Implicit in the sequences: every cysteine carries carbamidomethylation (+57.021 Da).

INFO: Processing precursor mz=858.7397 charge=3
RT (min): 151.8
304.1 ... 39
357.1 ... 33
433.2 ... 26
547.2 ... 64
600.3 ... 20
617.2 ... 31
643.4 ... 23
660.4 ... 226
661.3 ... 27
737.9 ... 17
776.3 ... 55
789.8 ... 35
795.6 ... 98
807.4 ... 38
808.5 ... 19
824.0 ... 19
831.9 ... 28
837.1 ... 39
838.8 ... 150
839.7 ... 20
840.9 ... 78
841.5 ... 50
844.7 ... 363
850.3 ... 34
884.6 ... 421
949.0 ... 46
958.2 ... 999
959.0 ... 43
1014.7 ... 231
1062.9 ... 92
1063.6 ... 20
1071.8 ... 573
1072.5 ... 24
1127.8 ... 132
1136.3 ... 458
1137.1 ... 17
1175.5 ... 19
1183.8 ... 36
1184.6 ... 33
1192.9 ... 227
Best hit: (carb)-FLENLFSEQEIEYLSHEEFK
Estimated probability: 0.40
Next best: none close
Neutral mass: 2573.197 Da
Peak annotations: 304.1 [b(2)] | 433.2 [b(3)] | 547.2 [b(4)] | 643.4 [b(5)-NH3] | 660.4 [b(5)] | 661.3 [b(5) M+1] | 795.6 [y(19)^3] | 807.4 [b(6)] | 808.5 [b(6) M+1] | 831.9 [y(13)-H2O^2] | 840.9 [y(13)^2] | 884.6 [y(14)^2] | 949.0 [y(15)-H2O^2] | 958.2 [y(15)^2] | 1014.7 [y(16)^2] | 1062.9 [y(17)-NH3^2 or y(17)-H2O^2] | 1071.8 [y(17)^2] | 1127.8 [y(18)-NH3^2] | 1136.3 [y(18)^2] | 1192.9 [y(19)^2]

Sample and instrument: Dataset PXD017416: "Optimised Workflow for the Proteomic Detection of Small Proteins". The sample originates from Bacillus subtilis subsp. subtilis str. 168. Experimental condition: strain: 168 trp+; material: cells; extract: Lys-C digest; method: LTQ Orbitrap Elite, CID. Note that fragmentation was by CID. MS2 resolution: low (0.5 m/z tolerance).